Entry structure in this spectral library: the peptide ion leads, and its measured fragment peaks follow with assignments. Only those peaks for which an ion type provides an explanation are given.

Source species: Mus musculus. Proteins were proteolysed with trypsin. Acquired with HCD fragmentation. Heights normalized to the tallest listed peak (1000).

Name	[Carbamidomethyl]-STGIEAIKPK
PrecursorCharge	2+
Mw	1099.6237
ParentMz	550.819
117.066(565) <a1>;129.102(799) <y1-18>;130.086(51) <y1-17>;143.118(102) <internal GI-28>;147.113(112) <y1>;171.113(103) <internal GI>;
173.092(299) <internal EA-28>;183.077(73) <internal EA-18>;201.087(611) <internal EA>;218.114(351) <a2>;226.155(191) <y2-18>;228.098(550) <b2-18>;
242.187(136) <internal IK>;244.166(661) <y2>;246.109(323) <b2>;285.120(206) <b3-18>;300.156(96) <internal GIE>;303.130(293) <b3>;
314.171(163) <internal IEA>;354.250(59) <y3-18>;371.193(532) <internal GIEA>;372.261(351) <y3>;388.220(88) <a4>;416.214(88) <b4>;
478.793(67) <y9^2>;485.345(80) <y4>;527.248(40) <b5-18>;545.257(82) <b5>;556.382(284) <y5>;616.295(127) <b6>;
667.413(53) <y6-18>;685.425(644) <y6>;798.509(156) <y7>;855.531(1000) <y8>;956.579(198) <y9>
Confidence: 85%